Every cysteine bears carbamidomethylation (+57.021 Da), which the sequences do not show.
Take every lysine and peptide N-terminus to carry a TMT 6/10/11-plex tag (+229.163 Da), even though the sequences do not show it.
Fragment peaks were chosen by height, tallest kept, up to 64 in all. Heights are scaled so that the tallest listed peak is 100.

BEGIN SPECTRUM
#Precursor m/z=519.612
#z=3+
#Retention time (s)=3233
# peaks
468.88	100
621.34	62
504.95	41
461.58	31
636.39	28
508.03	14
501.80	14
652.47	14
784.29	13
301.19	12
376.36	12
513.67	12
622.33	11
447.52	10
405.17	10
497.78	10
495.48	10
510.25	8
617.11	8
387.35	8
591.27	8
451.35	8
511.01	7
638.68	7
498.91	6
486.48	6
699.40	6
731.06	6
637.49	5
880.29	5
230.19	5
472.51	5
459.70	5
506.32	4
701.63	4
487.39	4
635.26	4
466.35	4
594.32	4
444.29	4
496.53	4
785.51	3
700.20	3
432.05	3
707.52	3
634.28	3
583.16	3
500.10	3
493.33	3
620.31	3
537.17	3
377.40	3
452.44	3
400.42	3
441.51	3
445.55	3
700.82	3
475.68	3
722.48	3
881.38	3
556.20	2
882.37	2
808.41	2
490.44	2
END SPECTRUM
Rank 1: YLDYHMEK - confident
Modified residues: only the fixed ones | Formula: C66[13C]8H111N13[15N]2O19S | Theoretical neutral mass: 1555.8110 Da | Intensity explained: 48% | Observed mass: 1555.814 Da | Order not shown by the fragments: Y1-L2, M6-E7
Matched peaks: y1 (376.36), y3 (636.39), y4(2+) (387.35), y5(2+) (468.88), b2 (506.32), b3 (621.34), b4 (784.29), b5(2+) (461.58), prec-18(3+) (513.67), y1 isotope (377.40), b3 isotope (622.33), y3 isotope (637.49)

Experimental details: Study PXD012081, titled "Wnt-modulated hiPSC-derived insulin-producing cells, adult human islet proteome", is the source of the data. Derived from Homo sapiens. Sample details: run type: fraction series; material: hiPSC-derived pancreatic endocrine cells and adult pancreatic islets (mixed in TMT pool); extract: basic pH reversed-phase peptide fraction. Proteins were subjected to digestion with trypsin. MS2 spectra: CID, acquired on Orbitrap Fusion. Fragment masses are of low resolution, good to about 0.5 m/z.